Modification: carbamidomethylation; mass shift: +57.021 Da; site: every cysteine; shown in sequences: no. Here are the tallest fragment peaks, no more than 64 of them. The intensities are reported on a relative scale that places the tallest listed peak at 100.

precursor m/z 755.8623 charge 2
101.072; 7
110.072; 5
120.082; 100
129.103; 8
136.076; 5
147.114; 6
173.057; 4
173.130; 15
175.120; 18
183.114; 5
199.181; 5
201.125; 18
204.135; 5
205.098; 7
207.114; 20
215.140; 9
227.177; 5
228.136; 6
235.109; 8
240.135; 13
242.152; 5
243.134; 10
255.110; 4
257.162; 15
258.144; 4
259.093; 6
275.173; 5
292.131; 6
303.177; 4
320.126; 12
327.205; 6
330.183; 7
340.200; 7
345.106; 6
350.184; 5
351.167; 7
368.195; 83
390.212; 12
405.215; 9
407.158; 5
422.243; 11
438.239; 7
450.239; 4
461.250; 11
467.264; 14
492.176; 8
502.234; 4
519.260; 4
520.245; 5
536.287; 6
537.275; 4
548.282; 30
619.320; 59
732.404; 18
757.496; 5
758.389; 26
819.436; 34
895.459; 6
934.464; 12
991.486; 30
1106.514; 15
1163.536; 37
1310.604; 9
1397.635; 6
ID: LSFGDGDSIASASQR
Confidence: secure
PTMs: none; Chemical formula: C62H99N19O25; Theoretical neutral mass: 1509.7059 Da; Precursor error: +2.7 ppm; Intensity explained: 63%; Bonds covered: 14 of 14; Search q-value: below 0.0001; Taxon: Candida albicans
What each peak is: imm Q = 101.072, imm F = 120.082, internal GD = 173.057, a2 = 173.130, y1 = 175.120, b2-H2O = 183.114, b2 = 201.125, internal FG = 205.098, internal SF-CO = 207.114, internal SF = 235.109, internal SFG = 292.131, y2 = 303.177, internal FGD = 320.126, b3-H2O = 330.183, internal GDGD = 345.106, y3 = 390.212, b4 = 405.215, internal SFGD = 407.158, y4 = 461.250, b5-H2O = 502.234, b5 = 520.245, y5 = 548.282, y6 = 619.320, y7 = 732.404, y8 = 819.436, y9 = 934.464, y10 = 991.486, y11 = 1106.514, y12 = 1163.536, y13 = 1310.604, y14 = 1397.635

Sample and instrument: Material from Candida albicans was analysed. The sample: material: isolated mitochondria; extract: FASP trypsin digest. The digest was prepared with trypsin. Precursors were fragmented using HCD; instrument: LTQ Orbitrap Elite.